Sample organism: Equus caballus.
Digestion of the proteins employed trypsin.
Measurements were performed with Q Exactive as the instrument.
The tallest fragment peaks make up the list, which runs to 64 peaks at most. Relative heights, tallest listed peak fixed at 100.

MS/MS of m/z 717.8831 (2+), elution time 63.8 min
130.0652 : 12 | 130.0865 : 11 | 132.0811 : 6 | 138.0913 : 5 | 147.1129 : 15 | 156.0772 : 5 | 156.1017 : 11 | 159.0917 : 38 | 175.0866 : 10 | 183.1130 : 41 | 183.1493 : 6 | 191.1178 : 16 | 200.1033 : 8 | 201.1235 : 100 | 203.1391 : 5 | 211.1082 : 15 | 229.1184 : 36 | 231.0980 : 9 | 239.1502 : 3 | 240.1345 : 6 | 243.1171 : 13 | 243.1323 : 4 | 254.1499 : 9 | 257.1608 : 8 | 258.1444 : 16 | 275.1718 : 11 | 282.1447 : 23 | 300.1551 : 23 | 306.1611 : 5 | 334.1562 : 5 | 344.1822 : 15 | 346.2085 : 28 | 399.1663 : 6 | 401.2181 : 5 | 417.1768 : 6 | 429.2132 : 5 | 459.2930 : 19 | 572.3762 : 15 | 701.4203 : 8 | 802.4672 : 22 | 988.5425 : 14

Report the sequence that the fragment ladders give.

The precursor sits at m/z 717.8831 with charge 2+, so the neutral mass is 1433.752 Da.

The y series goes from the C-terminus, and its starting value is water plus a proton (19.018):
y1 147.1129: +128.0951 = K
y2 275.1718: +128.0589 = Q
y3 346.2085: +71.0367 = A
y4 459.2930: +113.0845 = L/I
y5 572.3762: +113.0832 = L/I
y6 701.4203: +129.0441 = E
y7 802.4672: +101.0469 = T
y8 988.5425: +186.0753 = W
Intact peptide (MH+) less the final y ion: 446.22 = a stretch of undetermined residues

Series: b; read from: N-terminus; start: a proton (1.007):
b2 229.1184: +228.1111 = a gap that fits D + L/I, or E + V, or M + P (order open)
b3 300.1551: +71.0367 = A

The complement of y 988.5425 lies 147.07 from b 300.1551: F

Putting the steps together: [gap 228.1111]AFWTELLAQK. This is not a full sequence. I and L are not distinguished.

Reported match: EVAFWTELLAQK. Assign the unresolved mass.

228.1111 = EV (calculated 228.111)
Whole peptide: calculated 1433.755 Da, measured 1433.752.

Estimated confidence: 99%
Matched peaks: 147.1129 [y1], 275.1718 [y2], 346.2085 [y3], 459.2930 [y4], 572.3762 [y5], 701.4203 [y6], 802.4672 [y7], 988.5425 [y8], 229.1184 [b2], 300.1551 [b3], 130.0865 [y1-NH3], 257.1608 [y2-H2O], 258.1444 [y2-NH3], 211.1082 [b2-H2O], 282.1447 [b3-H2O], 429.2132 [b4-H2O], 201.1235 [a2], 200.1033 [int. AQ], 231.0980 [int. TE], 243.1323 [int. EL], 306.1611 [int. FW-CO], 334.1562 [int. FW], 344.1822 [int. TEL], 399.1663 [int. WTE-H2O], 417.1768 [int. WTE], 159.0917 [imm(W)]